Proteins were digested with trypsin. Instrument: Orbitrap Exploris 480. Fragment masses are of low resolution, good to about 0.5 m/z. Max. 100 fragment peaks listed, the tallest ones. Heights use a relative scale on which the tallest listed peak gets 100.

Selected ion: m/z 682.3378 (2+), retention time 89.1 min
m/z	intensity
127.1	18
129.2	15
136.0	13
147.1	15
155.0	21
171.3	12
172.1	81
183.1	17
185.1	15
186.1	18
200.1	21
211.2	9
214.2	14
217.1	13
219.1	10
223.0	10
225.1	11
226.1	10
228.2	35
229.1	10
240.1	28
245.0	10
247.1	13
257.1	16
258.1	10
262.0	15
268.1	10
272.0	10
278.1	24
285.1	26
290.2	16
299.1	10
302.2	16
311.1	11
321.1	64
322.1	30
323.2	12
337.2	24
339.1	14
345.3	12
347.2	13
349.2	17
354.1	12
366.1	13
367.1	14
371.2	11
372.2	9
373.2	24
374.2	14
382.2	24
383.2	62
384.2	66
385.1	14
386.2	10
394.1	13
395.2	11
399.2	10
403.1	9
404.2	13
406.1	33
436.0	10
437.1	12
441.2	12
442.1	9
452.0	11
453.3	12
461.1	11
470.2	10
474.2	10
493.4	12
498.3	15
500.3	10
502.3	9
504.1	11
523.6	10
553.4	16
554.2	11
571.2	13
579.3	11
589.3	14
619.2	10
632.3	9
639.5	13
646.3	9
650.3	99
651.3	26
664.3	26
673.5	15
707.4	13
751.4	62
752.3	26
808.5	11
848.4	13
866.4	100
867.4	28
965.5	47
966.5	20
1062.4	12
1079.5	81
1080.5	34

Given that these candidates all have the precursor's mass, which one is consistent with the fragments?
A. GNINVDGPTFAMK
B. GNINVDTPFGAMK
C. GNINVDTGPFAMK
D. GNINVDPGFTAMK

Which one? B, GNINVDTPFGAMK.

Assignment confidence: 99%
Interpreted peaks:
- y(1), 147.1
- b(2)-NH3, 155.0
- b(2), 172.1
- a(3), 257.1
- b(3)-NH3, 268.1
- y(2), 278.1
- b(3), 285.1
- y(3), 349.2
- b(4)-NH3, 382.2
- b(4), 399.2
- y(4), 406.1
- a(5), 470.2
- b(5), 498.3
- y(5), 553.4
- y(6), 650.3
- y(6) isotope, 651.3
- precursor-H2O^2, 673.5
- y(7), 751.4
- y(7) isotope, 752.3
- y(8)-H2O, 848.4
- y(8), 866.4
- y(8) isotope, 867.4
- y(9), 965.5
- y(9) isotope, 966.5
- y(10), 1079.5
- y(10) isotope, 1080.5